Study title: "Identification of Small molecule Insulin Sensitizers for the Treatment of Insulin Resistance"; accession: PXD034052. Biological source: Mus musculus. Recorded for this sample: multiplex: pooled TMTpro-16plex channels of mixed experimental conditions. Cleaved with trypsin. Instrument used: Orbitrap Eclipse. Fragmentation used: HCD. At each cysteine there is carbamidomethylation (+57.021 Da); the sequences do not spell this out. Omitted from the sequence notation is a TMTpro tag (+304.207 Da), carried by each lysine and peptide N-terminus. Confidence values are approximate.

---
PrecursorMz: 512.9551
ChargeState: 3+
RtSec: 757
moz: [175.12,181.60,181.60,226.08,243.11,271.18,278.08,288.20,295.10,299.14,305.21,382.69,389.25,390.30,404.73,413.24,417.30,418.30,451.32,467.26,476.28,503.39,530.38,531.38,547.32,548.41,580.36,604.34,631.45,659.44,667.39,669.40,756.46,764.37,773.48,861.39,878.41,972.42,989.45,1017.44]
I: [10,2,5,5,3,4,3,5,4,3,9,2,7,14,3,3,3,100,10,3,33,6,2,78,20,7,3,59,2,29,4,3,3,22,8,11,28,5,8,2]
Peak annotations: {"y1 +R": 175.12, "y2 +I": 288.20, "y3 +T": 389.25, "y4 +S": 476.28, "y5 +A": 547.32, "y6 +G": 604.34, "y7 +C": 764.37, "y7²⁺": 382.69, "y8 +N": 878.41, "b1 +L": 418.30, "b2 +I": 531.38, "b3 +Q": 659.44, "b4 +N": 773.48, "y2-NH3": 271.18, "y8-NH3": 861.39, "y9-NH3": 989.45, "b4-NH3": 756.46, "a1": 390.30, "a2": 503.39, "a3": 631.45, "internal QN": 243.11, "intact tag": 305.21}
Potential peptides:
1. LIQNCGASTIR - 0.99
PTMs: only the fixed ones
Elemental formula: C58[13C]7H114N18[15N]2O20S
Error: +1.3 ppm
Bond coverage: 10 of 10
From protein: T-complex protein 1 subunit gamma (Cct3, P80318)
Termini: one end was not made by the enzyme